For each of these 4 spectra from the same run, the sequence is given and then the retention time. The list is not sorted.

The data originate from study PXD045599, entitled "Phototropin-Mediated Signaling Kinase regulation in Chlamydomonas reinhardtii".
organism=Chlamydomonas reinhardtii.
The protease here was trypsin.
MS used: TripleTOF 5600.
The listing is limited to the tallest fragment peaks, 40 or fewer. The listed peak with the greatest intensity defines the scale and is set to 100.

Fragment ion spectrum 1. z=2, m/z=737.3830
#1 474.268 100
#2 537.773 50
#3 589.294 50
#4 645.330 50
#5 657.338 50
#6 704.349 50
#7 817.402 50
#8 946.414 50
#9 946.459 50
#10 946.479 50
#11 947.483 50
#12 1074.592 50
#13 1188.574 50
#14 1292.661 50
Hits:
- AITNKEIDDAIDR, 0.99
Matched peaks:
- 474.268: y4+
- 537.773: y9++
- 589.294: y5+
- 645.330: y11++
- 817.402: y7+
- 946.459: y8+
- 1188.574: y10+
RT: 54.5 min

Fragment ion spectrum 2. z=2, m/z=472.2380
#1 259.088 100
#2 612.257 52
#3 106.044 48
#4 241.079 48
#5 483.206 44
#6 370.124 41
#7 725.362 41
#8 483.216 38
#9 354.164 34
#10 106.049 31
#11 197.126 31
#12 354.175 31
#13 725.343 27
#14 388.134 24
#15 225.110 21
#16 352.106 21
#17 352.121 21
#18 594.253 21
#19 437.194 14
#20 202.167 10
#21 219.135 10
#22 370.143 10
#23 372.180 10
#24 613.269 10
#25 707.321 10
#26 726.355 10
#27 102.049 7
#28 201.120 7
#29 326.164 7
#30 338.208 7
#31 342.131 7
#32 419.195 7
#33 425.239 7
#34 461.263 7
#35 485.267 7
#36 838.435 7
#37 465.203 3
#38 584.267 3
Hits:
- [-17.0265]-QLEEELLS, 0.99
Matched peaks:
- 612.257: b5+
- 483.206: b4+
- 370.124: int EEE-H2O
- 354.164: b3+
- 106.049: y1+
- 197.126: a2+
- 725.343: b6+
- 388.134: int EEE
- 219.135: y2+
- 372.180: int LEE
- 707.321: b6-H2O+
- 201.120: y2-H2O+
- 461.263: y4+
- 838.435: b7+
- 465.203: b4-H2O+
RT: 85.4 min

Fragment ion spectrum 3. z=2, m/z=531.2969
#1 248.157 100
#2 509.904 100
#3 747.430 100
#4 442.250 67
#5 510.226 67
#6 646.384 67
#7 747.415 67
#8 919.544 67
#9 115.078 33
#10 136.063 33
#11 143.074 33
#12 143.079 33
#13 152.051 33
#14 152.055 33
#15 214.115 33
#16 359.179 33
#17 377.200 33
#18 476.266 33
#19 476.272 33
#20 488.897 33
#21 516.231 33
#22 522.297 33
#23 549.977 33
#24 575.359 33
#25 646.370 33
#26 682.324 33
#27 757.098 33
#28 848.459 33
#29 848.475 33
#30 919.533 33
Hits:
- AAATTAVVETK, 0.99
Matched peaks:
- 248.157: y2+
- 747.430: y7+
- 646.384: y6+
- 143.079: b2+
- 214.115: b3+
- 377.200: y3+
- 476.272: y4+
- 522.297: prec-H2O++
- 848.475: y8+
RT: 38.5 min

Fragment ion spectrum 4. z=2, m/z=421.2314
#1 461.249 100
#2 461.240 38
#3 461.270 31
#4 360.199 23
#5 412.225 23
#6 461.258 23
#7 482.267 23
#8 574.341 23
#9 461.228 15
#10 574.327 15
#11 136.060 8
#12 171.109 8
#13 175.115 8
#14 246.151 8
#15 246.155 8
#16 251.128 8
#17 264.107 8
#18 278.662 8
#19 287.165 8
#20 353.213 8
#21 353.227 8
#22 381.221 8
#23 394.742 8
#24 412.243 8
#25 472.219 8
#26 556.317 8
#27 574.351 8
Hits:
- [-17.0265]-QGVLTNAR, 0.99
Matched peaks:
- 461.249: y4+
- 360.199: y3+
- 412.225: prec-H2O++
- 482.267: b5+
- 574.327: y5+
- 246.155: y2+
- 278.662: y5-H2O++
- 556.317: y5-H2O+
RT: 50.4 min